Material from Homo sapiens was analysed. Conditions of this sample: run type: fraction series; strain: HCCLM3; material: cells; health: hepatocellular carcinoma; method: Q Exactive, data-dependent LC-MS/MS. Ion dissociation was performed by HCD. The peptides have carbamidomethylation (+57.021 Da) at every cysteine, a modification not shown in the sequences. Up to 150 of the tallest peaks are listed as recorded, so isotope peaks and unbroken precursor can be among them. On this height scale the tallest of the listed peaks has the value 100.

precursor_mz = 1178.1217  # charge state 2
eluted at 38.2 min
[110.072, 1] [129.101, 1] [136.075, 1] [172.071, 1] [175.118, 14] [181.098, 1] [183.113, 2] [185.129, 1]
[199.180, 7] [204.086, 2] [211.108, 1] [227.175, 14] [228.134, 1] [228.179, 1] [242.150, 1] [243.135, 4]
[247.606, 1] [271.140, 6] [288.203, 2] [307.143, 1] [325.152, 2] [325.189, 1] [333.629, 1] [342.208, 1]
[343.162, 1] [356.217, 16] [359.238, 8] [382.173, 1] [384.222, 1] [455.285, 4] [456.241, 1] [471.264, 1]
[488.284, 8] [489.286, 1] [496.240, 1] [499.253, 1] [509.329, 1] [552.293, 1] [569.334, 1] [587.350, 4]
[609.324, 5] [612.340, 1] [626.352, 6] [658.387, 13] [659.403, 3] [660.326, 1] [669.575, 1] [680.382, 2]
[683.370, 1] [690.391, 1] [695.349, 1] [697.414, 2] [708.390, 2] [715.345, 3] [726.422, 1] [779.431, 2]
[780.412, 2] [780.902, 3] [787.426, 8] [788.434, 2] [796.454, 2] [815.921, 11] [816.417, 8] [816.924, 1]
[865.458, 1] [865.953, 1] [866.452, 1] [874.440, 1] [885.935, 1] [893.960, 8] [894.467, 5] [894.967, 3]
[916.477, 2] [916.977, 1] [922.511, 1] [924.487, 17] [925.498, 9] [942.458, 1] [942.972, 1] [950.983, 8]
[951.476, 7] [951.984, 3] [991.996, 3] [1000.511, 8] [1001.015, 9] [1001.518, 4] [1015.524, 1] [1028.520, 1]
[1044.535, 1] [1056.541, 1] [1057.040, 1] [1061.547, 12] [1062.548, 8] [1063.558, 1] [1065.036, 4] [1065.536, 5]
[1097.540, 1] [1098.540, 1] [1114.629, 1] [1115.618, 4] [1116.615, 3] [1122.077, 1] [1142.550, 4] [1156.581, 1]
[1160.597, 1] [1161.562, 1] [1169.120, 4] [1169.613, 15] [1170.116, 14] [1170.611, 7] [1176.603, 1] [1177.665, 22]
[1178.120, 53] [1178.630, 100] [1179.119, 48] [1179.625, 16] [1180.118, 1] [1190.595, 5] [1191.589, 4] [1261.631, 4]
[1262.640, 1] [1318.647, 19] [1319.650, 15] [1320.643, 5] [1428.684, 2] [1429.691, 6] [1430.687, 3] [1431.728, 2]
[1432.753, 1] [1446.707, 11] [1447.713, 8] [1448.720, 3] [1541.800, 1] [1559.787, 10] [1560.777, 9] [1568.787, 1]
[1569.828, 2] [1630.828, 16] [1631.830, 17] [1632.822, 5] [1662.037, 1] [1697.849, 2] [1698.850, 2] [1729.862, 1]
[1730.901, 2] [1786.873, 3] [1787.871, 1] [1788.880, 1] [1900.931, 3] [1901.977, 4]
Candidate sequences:
* LLEVNGVALQGAEHHEAVEALR [high, 99%]
Modifications: none; Elemental formula: C102H167N31O33; Monoisotopic mass: 2354.2343 Da; Matched intensity: 76%; From protein: Protein scribble homolog (SCRIB, Q14160); Location: 780-801; Observed mass: 2354.229 Da; Residues the ladder does not order: none
Annotated peaks: [(175.118, "y1"), (288.203, "y2"), (359.238, "y3"), (488.284, "y4"), (587.350, "y5"), (658.387, "y6"), (787.426, "y7"), (924.487, "y8"), (1061.547, "y9"), (1190.595, "y10"), (1261.631, "y11"), (1318.647, "y12"), (1446.707, "y13"), (1559.787, "y14"), (1630.828, "y15"), (815.921, "y15++"), (865.458, "y16++"), (893.960, "y17++"), (950.983, "y18++"), (1000.511, "y19++"), (1065.036, "y20++"), (227.175, "b2"), (356.217, "b3"), (455.285, "b4"), (569.334, "b5"), (626.352, "b6"), (796.454, "b8"), (1697.849, "b16"), (1428.684, "y13-H2O"), (1429.691, "y13-NH3"), (715.345, "y13-NH3++"), (991.996, "y19-NH3++"), (609.324, "b6-NH3"), (708.390, "b7-NH3"), (779.431, "b8-NH3"), (199.180, "a2"), (1169.120, "precursor-H2O++"), (1169.613, "precursor-NH3++"), (1178.120, "precursor++"), (172.071, "internal-NG"), (185.129, "internal-AL"), (228.134, "internal-GVA"), (242.150, "internal-LQ"), (243.135, "internal-LE"), (271.140, "internal-VNG"), (325.152, "internal-EVN-H2O"), (343.162, "internal-EVN"), (456.241, "internal-LEVN"), (110.072, "immonium H"), (228.179, "b2 isotope"), (489.286, "y4 isotope"), (788.434, "y7 isotope"), (816.417, "y15++ isotope"), (816.924, "y15++ 2nd isotope"), (865.953, "y16++ isotope"), (866.452, "y16++ 2nd isotope"), (894.467, "y17++ isotope"), (894.967, "y17++ 2nd isotope"), (925.498, "y8 isotope"), (951.476, "y18++ isotope"), (951.984, "y18++ 2nd isotope"), (1001.015, "y19++ isotope"), (1001.518, "y19++ 2nd isotope"), (1062.548, "y9 isotope"), (1063.558, "y9 2nd isotope"), (1065.536, "y20++ isotope"), (1170.116, "precursor-NH3++ isotope"), (1170.611, "precursor-NH3++ 2nd isotope"), (1178.630, "precursor++ isotope"), (1191.589, "y10 isotope"), (1262.640, "y11 isotope"), (1319.650, "y12 isotope"), (1320.643, "y12 2nd isotope"), (1430.687, "y13-NH3 isotope"), (1447.713, "y13 isotope"), (1448.720, "y13 2nd isotope"), (1631.830, "y15 isotope"), (1632.822, "y15 2nd isotope"), (1698.850, "b16 isotope")]